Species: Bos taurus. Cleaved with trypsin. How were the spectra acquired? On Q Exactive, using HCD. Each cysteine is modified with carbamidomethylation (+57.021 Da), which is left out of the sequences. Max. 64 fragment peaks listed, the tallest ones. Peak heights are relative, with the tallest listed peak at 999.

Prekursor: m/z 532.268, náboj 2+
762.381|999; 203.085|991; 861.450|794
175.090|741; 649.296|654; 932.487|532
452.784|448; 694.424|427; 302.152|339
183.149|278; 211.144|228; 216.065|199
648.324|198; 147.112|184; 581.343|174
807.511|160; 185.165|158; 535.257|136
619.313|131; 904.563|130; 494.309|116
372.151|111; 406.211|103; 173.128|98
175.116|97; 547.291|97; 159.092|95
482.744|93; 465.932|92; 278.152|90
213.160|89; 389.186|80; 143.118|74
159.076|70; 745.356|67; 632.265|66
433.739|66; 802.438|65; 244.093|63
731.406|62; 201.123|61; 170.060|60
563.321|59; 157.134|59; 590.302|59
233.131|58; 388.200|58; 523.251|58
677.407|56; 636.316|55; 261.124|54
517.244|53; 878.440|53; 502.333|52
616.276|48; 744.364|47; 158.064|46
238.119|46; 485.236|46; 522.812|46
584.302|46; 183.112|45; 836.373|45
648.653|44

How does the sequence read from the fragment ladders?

Taking the precursor at m/z 532.268 with its charge of 2+, we get a neutral mass of 1062.521 Da.

Here is the y series, read from the C-terminus and starting from water plus a proton (19.018):
y1 147.112: +128.094 = K
y2 278.152: +131.040 = M
y3 406.211: +128.059 = Q
y4 535.257: +129.046 = E
y5 649.296: +114.039 = N
y6 762.381: +113.085 = L/I
y7 861.450: +99.069 = V
y8 932.487: +71.037 = A
Last y ion to whole peptide (MH+): 131.04 = M

b ions in order from the N-terminus, measured from a proton (1.007):
b2 203.085: +202.078 = a mass that would fit A + M, or D + S, or T + T
b3 302.152: +99.067 = V

matched_peptide = MAVLNEQMK; calculated_mass = 1062.520 Da. The mass differences alone cannot distinguish L from I.

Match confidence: very high, 99%
Fragment matches: y1 147.112, a2 175.090, int VL-CO 185.165, b2 203.085, int VL 213.160, int NE 244.093, y2-NH3 261.124, y2 278.152, b3 302.152, int NEQ 372.151, y3-H2O 388.200, y3-NH3 389.186, y3 406.211, int LNEQ 485.236, y4-H2O 517.244, y4 535.257, y5-NH3 632.265, y5 649.296, y6-H2O 744.364, y6-NH3 745.356, y6 762.381, y7 861.450, y8 932.487